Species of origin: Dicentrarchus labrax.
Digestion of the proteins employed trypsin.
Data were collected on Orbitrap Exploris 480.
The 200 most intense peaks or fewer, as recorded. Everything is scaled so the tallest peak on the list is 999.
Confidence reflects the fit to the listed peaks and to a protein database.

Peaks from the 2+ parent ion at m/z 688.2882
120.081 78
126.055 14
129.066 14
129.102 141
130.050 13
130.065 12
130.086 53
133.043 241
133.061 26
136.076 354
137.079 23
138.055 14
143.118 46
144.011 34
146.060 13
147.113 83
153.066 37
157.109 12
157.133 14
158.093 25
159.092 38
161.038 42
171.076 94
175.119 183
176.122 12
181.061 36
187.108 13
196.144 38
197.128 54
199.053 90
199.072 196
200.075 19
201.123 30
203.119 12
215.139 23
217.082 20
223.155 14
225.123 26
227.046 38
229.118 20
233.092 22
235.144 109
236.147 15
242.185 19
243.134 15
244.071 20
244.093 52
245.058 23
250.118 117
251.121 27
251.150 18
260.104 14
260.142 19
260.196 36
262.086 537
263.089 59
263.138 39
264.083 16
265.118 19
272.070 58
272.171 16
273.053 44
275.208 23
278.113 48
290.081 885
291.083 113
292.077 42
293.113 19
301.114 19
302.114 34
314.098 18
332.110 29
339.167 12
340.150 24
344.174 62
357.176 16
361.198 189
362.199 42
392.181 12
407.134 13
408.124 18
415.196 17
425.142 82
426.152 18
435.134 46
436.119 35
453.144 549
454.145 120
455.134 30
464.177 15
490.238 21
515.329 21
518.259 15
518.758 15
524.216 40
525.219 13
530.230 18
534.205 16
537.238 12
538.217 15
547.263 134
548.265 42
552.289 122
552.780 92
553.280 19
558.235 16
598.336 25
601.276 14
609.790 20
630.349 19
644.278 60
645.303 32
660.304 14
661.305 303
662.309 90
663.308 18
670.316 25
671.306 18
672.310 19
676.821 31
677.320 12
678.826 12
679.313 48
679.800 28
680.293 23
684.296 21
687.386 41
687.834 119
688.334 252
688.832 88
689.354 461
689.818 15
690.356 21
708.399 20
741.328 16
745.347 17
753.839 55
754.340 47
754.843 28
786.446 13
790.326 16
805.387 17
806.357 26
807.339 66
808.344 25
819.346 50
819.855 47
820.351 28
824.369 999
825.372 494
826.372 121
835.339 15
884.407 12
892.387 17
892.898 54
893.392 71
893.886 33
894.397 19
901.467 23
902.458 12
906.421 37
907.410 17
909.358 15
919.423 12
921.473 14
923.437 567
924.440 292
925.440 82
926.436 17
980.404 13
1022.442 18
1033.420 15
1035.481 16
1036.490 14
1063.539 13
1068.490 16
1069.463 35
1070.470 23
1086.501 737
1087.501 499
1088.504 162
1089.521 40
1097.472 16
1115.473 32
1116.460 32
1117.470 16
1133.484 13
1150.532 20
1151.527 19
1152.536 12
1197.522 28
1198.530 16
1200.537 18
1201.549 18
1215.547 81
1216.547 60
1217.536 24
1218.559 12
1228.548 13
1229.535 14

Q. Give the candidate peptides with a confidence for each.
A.
1. C[Carbamidomethyl]EYVYNGEWR [almost certain, 99%]

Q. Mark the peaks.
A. 824.369 y6 | 290.081 b2 | 1086.501 y8 | 923.437 y7 | 453.144 b3 | 262.086 a2 | 1087.501 y8+i | 825.372 y6+i | 136.076 imm. Y | 661.305 y5 | 924.440 y7+i | 133.043 a1 | 361.198 y2 | 175.119 y1 | 1088.504 y8+2i | 547.263 y4 | 826.372 y6+2i | 454.145 b3+i | 250.118 YN-CO internal | 291.083 b2+i | 235.144 YV-CO internal | 662.309 y5+i | 925.440 y7+2i | 1215.547 y9 | 807.339 y6-NH3 | 344.174 y2-NH3 | 1216.547 y9+i | 644.278 y5-NH3 | 263.089 a2+i | 272.070 b2-H2O | 278.113 YN internal | 435.134 b3-H2O | 362.199 y2+i | 548.265 y4+i | 263.138 YV internal | 159.092 imm. W | 1197.522 y9-H2O | 251.121 YN-CO internal+i | 806.357 y6-H2O | 158.093 y1-NH3 | 808.344 y6-NH3+i | 137.079 imm. Y+i | 490.238 y3 | 265.118 EY-CO internal | 301.114 NGE internal | 293.113 EY internal | 530.230 y4-NH3 | 663.308 y5+2i | 926.436 y7+3i | 1068.490 y8-H2O | 1198.530 y9-H2O+i | 534.205 b4-H2O | 236.147 YV-CO internal+i | 464.177 YNGE internal | 157.109 y1-H2O | 392.181 EYV internal | 176.122 y1+i

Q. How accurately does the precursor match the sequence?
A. m/z calculated: 688.2904. Resulting error: -3.2 ppm.

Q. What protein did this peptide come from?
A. MACPF domain-containing protein (A0A8C4EN75), residues 140 to 149.